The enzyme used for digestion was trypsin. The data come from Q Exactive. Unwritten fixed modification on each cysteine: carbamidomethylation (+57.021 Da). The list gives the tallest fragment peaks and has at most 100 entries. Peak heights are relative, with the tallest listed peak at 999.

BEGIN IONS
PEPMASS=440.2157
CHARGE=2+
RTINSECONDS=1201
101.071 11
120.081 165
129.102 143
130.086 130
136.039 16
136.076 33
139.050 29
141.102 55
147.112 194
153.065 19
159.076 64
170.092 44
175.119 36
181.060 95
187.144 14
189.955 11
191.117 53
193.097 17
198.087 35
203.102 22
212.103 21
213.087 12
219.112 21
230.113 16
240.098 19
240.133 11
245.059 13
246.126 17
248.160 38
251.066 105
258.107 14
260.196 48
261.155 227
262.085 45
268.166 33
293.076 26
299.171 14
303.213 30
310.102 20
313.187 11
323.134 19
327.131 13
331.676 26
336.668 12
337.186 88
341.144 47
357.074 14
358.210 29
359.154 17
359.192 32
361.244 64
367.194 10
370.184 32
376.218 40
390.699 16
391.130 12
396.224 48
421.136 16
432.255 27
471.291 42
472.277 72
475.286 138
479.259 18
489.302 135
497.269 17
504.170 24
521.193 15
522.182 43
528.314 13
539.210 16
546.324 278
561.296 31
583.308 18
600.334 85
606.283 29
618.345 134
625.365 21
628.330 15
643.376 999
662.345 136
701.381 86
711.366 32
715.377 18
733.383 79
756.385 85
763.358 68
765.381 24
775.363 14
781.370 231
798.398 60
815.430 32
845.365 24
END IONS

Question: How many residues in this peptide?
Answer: Residue count: 7.

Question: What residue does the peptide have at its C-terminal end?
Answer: Lysine, i.e. K.

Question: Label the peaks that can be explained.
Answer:
- 101.071: imm(Q)
- 129.102: y1-H2O
- 130.086: y1-NH3
- 147.112: y1
- 198.087: b2-CH4SO
- 245.059: b2-NH3
- 260.196: y2
- 262.085: b2
- 327.131: b3-CH4SO
- 361.244: y3
- 391.130: b3
- 471.291: y4-H2O
- 472.277: y4-NH3
- 489.302: y4
- 600.334: y5-H2O
- 618.345: y5
- 701.381: y6-CH4SO
- 765.381: y6

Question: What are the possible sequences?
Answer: NM[+15.9949]EQTIK
How sure: almost certain, 99%
Probably co-isolated: FATEEKR (2+), giving y1 175.119, b2 219.112, y2 303.213, y3 432.255, y4 561.296, y5 662.345, y6 733.383